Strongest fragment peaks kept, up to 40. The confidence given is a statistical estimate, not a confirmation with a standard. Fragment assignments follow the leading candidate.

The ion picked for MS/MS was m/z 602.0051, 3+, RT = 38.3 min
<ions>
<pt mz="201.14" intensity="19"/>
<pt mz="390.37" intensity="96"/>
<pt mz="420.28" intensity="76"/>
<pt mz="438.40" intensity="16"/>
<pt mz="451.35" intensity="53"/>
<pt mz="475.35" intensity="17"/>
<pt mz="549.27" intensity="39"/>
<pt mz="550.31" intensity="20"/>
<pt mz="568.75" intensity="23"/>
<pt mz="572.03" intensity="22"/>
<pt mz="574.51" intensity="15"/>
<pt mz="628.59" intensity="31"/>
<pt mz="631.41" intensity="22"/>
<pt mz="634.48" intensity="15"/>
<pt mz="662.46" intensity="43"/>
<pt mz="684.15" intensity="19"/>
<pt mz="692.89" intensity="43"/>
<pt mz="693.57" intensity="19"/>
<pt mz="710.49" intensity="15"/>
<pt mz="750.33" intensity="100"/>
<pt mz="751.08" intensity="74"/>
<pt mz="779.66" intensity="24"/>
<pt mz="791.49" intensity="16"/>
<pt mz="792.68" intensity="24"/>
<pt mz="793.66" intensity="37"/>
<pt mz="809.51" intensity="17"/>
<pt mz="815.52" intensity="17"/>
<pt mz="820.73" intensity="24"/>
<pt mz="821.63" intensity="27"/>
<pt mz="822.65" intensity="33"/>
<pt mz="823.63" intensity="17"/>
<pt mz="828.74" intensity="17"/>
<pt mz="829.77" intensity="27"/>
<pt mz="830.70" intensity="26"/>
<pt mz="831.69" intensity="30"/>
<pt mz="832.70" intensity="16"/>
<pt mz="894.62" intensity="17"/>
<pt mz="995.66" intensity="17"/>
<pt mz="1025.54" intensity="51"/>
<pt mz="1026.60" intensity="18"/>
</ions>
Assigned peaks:
ion	m/z
y_4	779.66
y_4^2	390.37
y_5	894.62
y_6	995.66
y_7^2	572.03
y_8^2	628.59
y_9^2	692.89
b_1	420.28
b_2	549.27
b_3	662.46
b_4	809.51
b_6	1025.54
b_9^2	815.52
y_9-18^2	684.15
b_4-18	791.49
a_3	634.48
b_6 13C	1026.60
Candidate peptides:
- [iTRAQ8plex]-DELFTDTK[iTRAQ8plex]AR	99%
Molecular formula: C65[13C]14H130N20[15N]2O25
Share of listed intensity explained: 46%
Backbone bonds with an ion: 7 of 9
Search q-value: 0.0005
Observed mass: 1802.993 Da
Residues whose order the peaks leave open: T7-A9

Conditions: Source organism: Rattus rattus. Sample conditions: material: INS-1E insulinoma cells; strain: INS-1E. Digestion was done with trypsin. These are CID spectra acquired on LTQ Orbitrap Velos. The fragment scans are low resolution (about ±0.5 m/z).